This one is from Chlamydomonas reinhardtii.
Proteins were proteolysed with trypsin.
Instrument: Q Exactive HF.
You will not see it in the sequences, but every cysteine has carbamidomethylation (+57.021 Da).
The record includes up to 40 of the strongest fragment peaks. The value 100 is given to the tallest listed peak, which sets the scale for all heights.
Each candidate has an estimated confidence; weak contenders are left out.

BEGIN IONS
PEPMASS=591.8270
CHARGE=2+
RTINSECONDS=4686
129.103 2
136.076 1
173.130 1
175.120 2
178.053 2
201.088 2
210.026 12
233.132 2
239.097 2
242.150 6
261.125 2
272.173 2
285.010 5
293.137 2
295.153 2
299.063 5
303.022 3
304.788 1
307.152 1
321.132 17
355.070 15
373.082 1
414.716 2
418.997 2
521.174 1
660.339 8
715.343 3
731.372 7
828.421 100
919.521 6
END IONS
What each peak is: 660.339 [y6]; 731.372 [y7 +A]; 828.421 [y8 +P]; 414.716 [y8(2+)]; 242.150 [b3 +AGL]
Sequence: AGLLPAGGREEL
Certainty: 90%
PTMs: none
Chemical formula: C51H87N15O17
Calculated monoisotopic mass: 1181.6404 Da
Cleavages seen: 4 of 11
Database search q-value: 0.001
From protein: Wax synthase domain-containing protein (CHLRE_07g349650v5, A0A2K3DL69)
Position in protein: 387-398
Taxon: Chlamydomonas reinhardtii